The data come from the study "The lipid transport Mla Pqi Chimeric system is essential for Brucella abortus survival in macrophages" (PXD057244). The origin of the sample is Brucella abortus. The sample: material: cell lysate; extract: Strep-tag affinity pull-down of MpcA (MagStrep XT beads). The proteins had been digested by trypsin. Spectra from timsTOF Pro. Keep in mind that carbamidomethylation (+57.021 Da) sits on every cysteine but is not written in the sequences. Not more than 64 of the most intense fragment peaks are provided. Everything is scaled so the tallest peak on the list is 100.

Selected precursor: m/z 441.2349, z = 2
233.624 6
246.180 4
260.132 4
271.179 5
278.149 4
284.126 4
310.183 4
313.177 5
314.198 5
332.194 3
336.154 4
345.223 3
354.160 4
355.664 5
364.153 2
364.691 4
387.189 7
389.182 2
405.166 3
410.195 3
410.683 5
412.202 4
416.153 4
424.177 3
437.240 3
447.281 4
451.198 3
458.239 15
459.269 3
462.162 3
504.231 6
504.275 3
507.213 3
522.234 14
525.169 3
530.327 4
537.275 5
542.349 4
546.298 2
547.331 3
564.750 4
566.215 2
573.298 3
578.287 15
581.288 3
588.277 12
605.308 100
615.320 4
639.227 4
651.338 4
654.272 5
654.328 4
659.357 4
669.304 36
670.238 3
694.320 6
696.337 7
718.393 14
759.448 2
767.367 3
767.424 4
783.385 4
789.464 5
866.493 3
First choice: VLFAEM[+15.9949]R (confidence 90%)
PTMs: oxidation on M6
Molecular formula: C39H64N10O11S
Monoisotopic mass: 880.4477 Da
Precursor error: +8.6 ppm
Share of listed intensity explained: 44%
Cleavages seen: 3 of 6
From protein: PtrB, protease (ptrB, Q57EG6)
Species: Brucella abortus
Measured neutral mass: 880.455 Da
Order not shown by the fragments: V1-L2, E5-R7
Peak annotations: 451.198 = y(3), 458.239 = y(4)-CH4SO, 504.231 = y(4)-H2O, 522.234 = y(4), 605.308 = y(5)-CH4SO, 669.304 = y(5), 718.393 = y(6)-CH4SO